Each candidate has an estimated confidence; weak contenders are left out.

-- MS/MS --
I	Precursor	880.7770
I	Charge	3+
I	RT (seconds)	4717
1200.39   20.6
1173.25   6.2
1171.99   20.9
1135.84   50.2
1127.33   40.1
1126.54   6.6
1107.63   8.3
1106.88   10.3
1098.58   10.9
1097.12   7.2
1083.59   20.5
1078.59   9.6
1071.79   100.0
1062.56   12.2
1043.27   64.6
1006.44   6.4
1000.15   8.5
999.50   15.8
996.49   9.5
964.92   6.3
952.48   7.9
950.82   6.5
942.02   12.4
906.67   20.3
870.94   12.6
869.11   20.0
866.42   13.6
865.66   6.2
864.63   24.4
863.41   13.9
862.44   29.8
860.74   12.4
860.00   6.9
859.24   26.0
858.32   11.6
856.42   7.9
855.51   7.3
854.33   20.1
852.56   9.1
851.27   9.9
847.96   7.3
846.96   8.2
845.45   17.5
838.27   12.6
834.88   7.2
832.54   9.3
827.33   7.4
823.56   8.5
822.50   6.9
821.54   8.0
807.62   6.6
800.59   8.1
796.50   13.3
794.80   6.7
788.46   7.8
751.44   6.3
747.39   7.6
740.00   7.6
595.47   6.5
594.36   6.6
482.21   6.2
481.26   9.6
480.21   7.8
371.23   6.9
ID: AGLEQGSDAGYLAESQKFGE[Carbamidomethyl]LALTK
Probability correct: 0.15
Competing matches: AGLEQGSDAGYLAE[Carbamidomethyl]SQKFGELALTK 0.15; AGLEQGSDAGYLAESQK[Carbamidomethyl]FGELALTK 0.05
Measured neutral mass: 2639.309 Da
Annotation, assuming the first:
1071.79	y20++
1043.27	y19++
1135.84	y21++
1200.39	y22++
906.67	y16++
999.50	y18++
796.50	y14++
838.27	y23+++
942.02	y17++
481.26	b5-H2O
800.59	y22+++
788.46	y7
740.00	y13++
371.23	b4

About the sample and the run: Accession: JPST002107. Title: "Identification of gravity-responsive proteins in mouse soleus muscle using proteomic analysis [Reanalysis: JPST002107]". Organism of origin: Mus musculus. Sample conditions: strain: C57BL/6J; material: soleus muscle; treatment: hindlimb unloading. Protease for the digest: trypsin. Data acquired on LTQ Orbitrap Elite. Fragment tolerance: 0.5 m/z.